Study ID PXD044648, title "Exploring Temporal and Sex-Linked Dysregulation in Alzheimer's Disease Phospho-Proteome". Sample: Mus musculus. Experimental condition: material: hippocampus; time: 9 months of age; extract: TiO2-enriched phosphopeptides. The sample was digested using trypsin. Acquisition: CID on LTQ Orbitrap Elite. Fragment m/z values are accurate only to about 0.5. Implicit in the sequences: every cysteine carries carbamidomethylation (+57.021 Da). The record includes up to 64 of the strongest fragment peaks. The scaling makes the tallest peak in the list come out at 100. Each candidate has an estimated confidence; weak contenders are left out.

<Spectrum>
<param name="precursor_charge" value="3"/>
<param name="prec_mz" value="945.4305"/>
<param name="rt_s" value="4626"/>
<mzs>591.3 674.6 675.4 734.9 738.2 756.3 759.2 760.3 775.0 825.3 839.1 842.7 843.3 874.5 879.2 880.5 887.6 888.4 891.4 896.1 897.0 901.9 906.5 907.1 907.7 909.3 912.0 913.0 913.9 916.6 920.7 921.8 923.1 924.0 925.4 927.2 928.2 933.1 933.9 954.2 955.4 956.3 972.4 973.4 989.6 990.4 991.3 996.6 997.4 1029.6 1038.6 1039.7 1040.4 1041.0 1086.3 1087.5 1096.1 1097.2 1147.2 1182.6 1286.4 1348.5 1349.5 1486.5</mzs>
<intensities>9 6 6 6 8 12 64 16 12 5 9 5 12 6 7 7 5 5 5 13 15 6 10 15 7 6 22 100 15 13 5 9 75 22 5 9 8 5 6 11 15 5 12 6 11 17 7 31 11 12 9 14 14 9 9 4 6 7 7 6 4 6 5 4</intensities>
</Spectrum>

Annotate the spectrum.
759.2 [y6]; 955.4 [y8]; 591.3 [y10 2+]; 1348.5 [y11]; 775.0 [y13 2+]; 839.1 [y14 2+]; 923.1 [y16 2+]; 996.6 [y17 2+]; 1040.4 [y18 2+]; 1147.2 [y20 2+]; 1182.6 [y21 2+]; 756.3 [b7]; 843.3 [b8]; 990.4 [b9]; 1286.4 [b12]; 1038.6 [b19 2+]; 738.2 [b7-H2O]; 972.4 [b9-H2O]; 734.9 [b14-H2O 2+]; 891.4 [b17-H3PO4 2+]; 989.6 [b19-H3PO4 2+]; 1029.6 [b19-H2O 2+]; 913.0 [parent-H3PO4 3+]; 760.3 [y6 13C]; 956.3 [y8 13C]; 973.4 [b9-H2O 13C]; 991.3 [b9 13C]; 1349.5 [y11 13C]

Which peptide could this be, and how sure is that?
#1 DPEEATLSFPAQSLS[+79.9663]PEPVPQEEEK: 0.95

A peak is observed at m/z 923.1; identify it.
Peak m/z 923.1 -> y16 2+: the last 16 residues (PAQSLSPEPVPQEEEK), charge 2+.

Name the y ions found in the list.
y6, y8, y10, y11, y13, y14, y16, y17, y18, y20 and y21.

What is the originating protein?
Amyloid beta precursor protein binding family B member 1 (Apbb1, Q9QXJ1), residues 333 to 357.

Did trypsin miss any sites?
Missed cleavages: none.